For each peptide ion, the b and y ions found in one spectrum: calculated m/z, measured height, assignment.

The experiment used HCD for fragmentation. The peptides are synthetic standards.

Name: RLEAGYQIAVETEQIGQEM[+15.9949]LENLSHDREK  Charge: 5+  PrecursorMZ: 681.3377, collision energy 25
x=147.11 | height=1 | ion=y1; x=264.15 | height=1 | ion=b5^2
x=345.68 | height=12 | ion=b6^2; x=386.19 | height=1 | ion=y6^2
x=399.24 | height=3 | ion=b3; x=409.71 | height=30 | ion=b7^2
x=432.26 | height=2 | ion=y3; x=466.25 | height=31 | ion=b8^2
x=470.27 | height=3 | ion=b4; x=499.75 | height=3 | ion=y8^2
x=501.77 | height=28 | ion=b9^2; x=506.24 | height=2 | ion=y12^3
x=527.29 | height=34 | ion=b5; x=547.28 | height=1 | ion=y4
x=548.93 | height=2 | ion=y13^3; x=551.31 | height=8 | ion=b10^2
x=564.28 | height=3 | ion=y9^2; x=567.93 | height=10 | ion=y14^3
x=605.63 | height=6 | ion=y15^3; x=615.83 | height=4 | ion=b11^2
x=620.82 | height=4 | ion=y10^2; x=648.31 | height=4 | ion=y16^3
x=666.35 | height=3 | ion=b12^2; x=684.34 | height=1 | ion=y5
x=690.36 | height=30 | ion=b6; x=694.34 | height=10 | ion=y11^2
x=725.01 | height=9 | ion=y18^3; x=730.87 | height=2 | ion=b13^2
x=758.86 | height=18 | ion=y12^2; x=768.03 | height=11 | ion=y19^3
x=771.37 | height=11 | ion=y6; x=794.90 | height=3 | ion=b14^2
x=801.05 | height=23 | ion=y20^3; x=818.42 | height=71 | ion=b7
x=822.89 | height=15 | ion=y13^2; x=824.73 | height=18 | ion=y21^3
x=851.40 | height=100 | ion=y14^2; x=862.42 | height=13 | ion=y22^3
x=884.46 | height=1 | ion=y7; x=907.94 | height=35 | ion=y15^2
x=931.50 | height=16 | ion=b8; x=971.97 | height=15 | ion=y16^2
x=1002.54 | height=12 | ion=b9; x=1036.49 | height=12 | ion=y17^2
x=1087.01 | height=18 | ion=y18^2; x=1101.61 | height=4 | ion=b10
x=1151.53 | height=13 | ion=y19^2; x=1201.07 | height=3 | ion=y20^2
x=1230.65 | height=2 | ion=b11; x=1236.59 | height=1 | ion=y21^2
x=1460.74 | height=1 | ion=b13

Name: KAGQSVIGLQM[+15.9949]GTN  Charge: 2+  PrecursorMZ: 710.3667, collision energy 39
x=133.06 | height=100 | ion=y1; x=200.14 | height=10 | ion=b2
x=234.11 | height=34 | ion=y2; x=257.16 | height=9 | ion=b3
x=291.13 | height=12 | ion=y3; x=342.71 | height=3 | ion=b7^2
x=371.22 | height=7 | ion=b8^2; x=385.22 | height=15 | ion=b4
x=427.76 | height=4 | ion=b9^2; x=438.17 | height=10 | ion=y4
x=472.25 | height=14 | ion=b5; x=565.31 | height=3 | ion=b11^2
x=566.22 | height=4 | ion=y5; x=571.32 | height=51 | ion=b6
x=684.40 | height=44 | ion=b7; x=741.43 | height=54 | ion=b8
x=854.51 | height=39 | ion=b9; x=982.57 | height=21 | ion=b10

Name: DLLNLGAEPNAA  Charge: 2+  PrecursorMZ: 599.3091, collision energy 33
x=161.09 | height=42 | ion=y2; x=229.12 | height=91 | ion=b2
x=275.14 | height=8 | ion=y3; x=342.20 | height=36 | ion=b3
x=372.19 | height=100 | ion=y4; x=456.25 | height=29 | ion=b4
x=501.23 | height=8 | ion=y5; x=569.33 | height=26 | ion=b5
x=626.35 | height=3 | ion=b6; x=629.29 | height=4 | ion=y7
x=697.39 | height=9 | ion=b7; x=742.37 | height=5 | ion=y8
x=826.43 | height=13 | ion=b8; x=1037.53 | height=2 | ion=b10
x=1108.56 | height=3 | ion=b11

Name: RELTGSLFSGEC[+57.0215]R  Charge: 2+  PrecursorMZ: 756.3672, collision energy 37
x=175.12 | height=72 | ion=y1; x=286.15 | height=15 | ion=b2
x=335.15 | height=100 | ion=y2; x=521.21 | height=7 | ion=y4
x=608.25 | height=8 | ion=y5; x=644.34 | height=35 | ion=b6
x=755.31 | height=12 | ion=y6; x=904.49 | height=13 | ion=b8
x=991.52 | height=6 | ion=b9; x=1012.45 | height=23 | ion=y9
x=1048.54 | height=12 | ion=b10; x=1113.50 | height=21 | ion=y10
x=1177.58 | height=33 | ion=b11; x=1226.58 | height=17 | ion=y11
x=1355.63 | height=28 | ion=y12

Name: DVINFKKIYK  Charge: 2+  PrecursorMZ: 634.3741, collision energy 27
x=147.11 | height=27 | ion=y1; x=215.10 | height=47 | ion=b2
x=310.18 | height=33 | ion=y2; x=328.19 | height=20 | ion=b3
x=423.26 | height=11 | ion=y3; x=442.23 | height=14 | ion=b4
x=470.78 | height=34 | ion=y7^2; x=527.33 | height=100 | ion=y8^2
x=551.36 | height=14 | ion=y4; x=561.32 | height=13 | ion=b9^2
x=576.86 | height=29 | ion=y9^2; x=679.45 | height=18 | ion=y5
x=826.52 | height=34 | ion=y6; x=845.49 | height=14 | ion=b7
x=940.56 | height=85 | ion=y7; x=958.57 | height=36 | ion=b8
x=1053.65 | height=49 | ion=y8; x=1121.64 | height=30 | ion=b9

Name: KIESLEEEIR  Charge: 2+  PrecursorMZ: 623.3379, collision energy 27
x=175.12 | height=13 | ion=y1; x=242.19 | height=22 | ion=b2
x=288.20 | height=44 | ion=y2; x=338.17 | height=1 | ion=y5^2
x=371.23 | height=15 | ion=b3; x=394.71 | height=1 | ion=y6^2
x=417.25 | height=8 | ion=y3; x=458.26 | height=3 | ion=b4
x=502.75 | height=1 | ion=y8^2; x=546.29 | height=13 | ion=y4
x=559.29 | height=2 | ion=y9^2; x=571.34 | height=7 | ion=b5
x=675.33 | height=24 | ion=y5; x=700.39 | height=4 | ion=b6
x=788.41 | height=12 | ion=y6; x=829.43 | height=3 | ion=b7
x=875.45 | height=39 | ion=y7; x=958.47 | height=11 | ion=b8
x=1004.49 | height=100 | ion=y8; x=1071.56 | height=2 | ion=b9
x=1117.57 | height=47 | ion=y9

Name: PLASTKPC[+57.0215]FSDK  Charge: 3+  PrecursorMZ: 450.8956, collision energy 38
x=147.11 | height=24 | ion=y1; x=211.14 | height=31 | ion=b2
x=262.14 | height=14 | ion=y2; x=282.18 | height=10 | ion=b3
x=349.17 | height=16 | ion=y3; x=369.21 | height=2 | ion=b4
x=377.17 | height=11 | ion=y6^2; x=428.22 | height=1 | ion=b8^2
x=441.21 | height=7 | ion=y7^2; x=491.74 | height=2 | ion=y8^2
x=496.24 | height=24 | ion=y4; x=535.25 | height=8 | ion=y9^2
x=570.77 | height=8 | ion=y10^2; x=627.31 | height=2 | ion=y11^2
x=656.27 | height=17 | ion=y5; x=753.32 | height=100 | ion=y6
x=881.42 | height=8 | ion=y7; x=982.47 | height=4 | ion=y8
x=1069.50 | height=6 | ion=y9; x=1140.54 | height=2 | ion=y10

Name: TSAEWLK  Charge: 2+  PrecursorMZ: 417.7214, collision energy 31
x=147.11 | height=25 | ion=y1; x=189.09 | height=34 | ion=b2
x=260.20 | height=34 | ion=y2; x=367.20 | height=1 | ion=y6^2
x=389.17 | height=3 | ion=b4; x=446.28 | height=40 | ion=y3
x=575.32 | height=30 | ion=y4; x=646.36 | height=100 | ion=y5
x=733.39 | height=78 | ion=y6

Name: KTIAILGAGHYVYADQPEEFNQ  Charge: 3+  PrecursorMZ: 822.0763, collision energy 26
x=147.08 | height=61 | ion=y1; x=230.15 | height=2 | ion=b2
x=261.12 | height=43 | ion=y2; x=408.19 | height=14 | ion=y3
x=414.27 | height=5 | ion=b4; x=481.79 | height=6 | ion=b10^2
x=527.36 | height=12 | ion=b5; x=537.23 | height=3 | ion=y4
x=563.32 | height=13 | ion=b11^2; x=612.86 | height=23 | ion=b12^2
x=640.44 | height=7 | ion=b6; x=694.39 | height=21 | ion=b13^2
x=729.91 | height=18 | ion=b14^2; x=763.33 | height=25 | ion=y6
x=787.42 | height=41 | ion=b15^2; x=851.45 | height=100 | ion=b16^2
x=899.98 | height=6 | ion=b17^2; x=964.50 | height=22 | ion=b18^2
x=1029.02 | height=37 | ion=b19^2; x=1102.55 | height=15 | ion=b20^2
x=1125.64 | height=4 | ion=b11; x=1159.58 | height=8 | ion=b21^2
x=1224.71 | height=7 | ion=b12; x=1573.84 | height=5 | ion=b15
x=1701.90 | height=3 | ion=b16

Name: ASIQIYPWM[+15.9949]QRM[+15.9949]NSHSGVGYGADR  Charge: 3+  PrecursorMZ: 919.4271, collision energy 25
x=159.08 | height=3 | ion=b2; x=175.12 | height=15 | ion=y1
x=272.16 | height=5 | ion=b3; x=400.22 | height=40 | ion=b4
x=509.74 | height=3 | ion=y10^2; x=513.30 | height=27 | ion=b5
x=638.29 | height=5 | ion=y6; x=676.37 | height=12 | ion=b6
x=794.38 | height=6 | ion=y8; x=825.87 | height=3 | ion=y15^2
x=881.41 | height=11 | ion=y9; x=899.39 | height=5 | ion=y16^2
x=938.44 | height=3 | ion=b15^2; x=981.95 | height=3 | ion=b16^2
x=992.43 | height=6 | ion=y17^2; x=1010.46 | height=7 | ion=b17^2
x=1018.47 | height=3 | ion=y10; x=1040.96 | height=100 | ion=y18^2
x=1122.49 | height=75 | ion=y19^2; x=1179.03 | height=36 | ion=y20^2
x=1243.06 | height=17 | ion=y21^2; x=1291.58 | height=4 | ion=b23^2
x=1299.60 | height=4 | ion=y22^2

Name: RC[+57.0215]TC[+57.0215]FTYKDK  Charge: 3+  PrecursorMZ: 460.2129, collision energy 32
x=147.11 | height=13 | ion=y1; x=209.60 | height=3 | ion=b3^2
x=262.14 | height=40 | ion=y2; x=277.15 | height=6 | ion=y4^2
x=289.61 | height=4 | ion=b4^2; x=317.14 | height=15 | ion=b2
x=327.68 | height=7 | ion=y5^2; x=363.15 | height=1 | ion=b5^2
x=390.23 | height=32 | ion=y3; x=401.21 | height=3 | ion=y6^2
x=413.67 | height=11 | ion=b6^2; x=418.19 | height=45 | ion=b3
x=481.23 | height=1 | ion=y7^2; x=553.30 | height=48 | ion=y4
x=559.25 | height=1 | ion=b8^2; x=578.22 | height=100 | ion=b4
x=611.77 | height=1 | ion=y9^2; x=616.76 | height=14 | ion=b9^2
x=654.35 | height=60 | ion=y5; x=725.29 | height=23 | ion=b5
x=801.41 | height=19 | ion=y6; x=826.33 | height=11 | ion=b6
x=989.40 | height=7 | ion=b7

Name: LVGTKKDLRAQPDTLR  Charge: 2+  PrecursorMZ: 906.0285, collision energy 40
x=175.12 | height=76 | ion=y1; x=213.16 | height=19 | ion=b2
x=270.18 | height=11 | ion=b3; x=288.20 | height=8 | ion=y2
x=371.23 | height=7 | ion=b4; x=389.25 | height=100 | ion=y3
x=478.77 | height=2 | ion=y8^2; x=499.32 | height=2 | ion=b5
x=504.28 | height=3 | ion=y4; x=535.31 | height=62 | ion=y9^2
x=592.82 | height=4 | ion=y10^2; x=601.33 | height=22 | ion=y5
x=627.42 | height=4 | ion=b6; x=656.87 | height=2 | ion=y11^2
x=711.91 | height=4 | ion=b13^2; x=720.92 | height=4 | ion=y12^2
x=729.39 | height=6 | ion=y6; x=742.45 | height=11 | ion=b7
x=762.43 | height=3 | ion=b14^2; x=771.44 | height=3 | ion=y13^2
x=799.95 | height=3 | ion=y14^2; x=800.43 | height=24 | ion=y7
x=818.97 | height=1 | ion=b15^2; x=849.49 | height=4 | ion=y15^2
x=855.53 | height=3 | ion=b8; x=1011.63 | height=4 | ion=b9
x=1069.61 | height=7 | ion=y9; x=1082.67 | height=3 | ion=b10
x=1184.64 | height=1 | ion=y10; x=1210.73 | height=7 | ion=b11
x=1312.73 | height=1 | ion=y11; x=1422.81 | height=21 | ion=b13
x=1636.94 | height=2 | ion=b15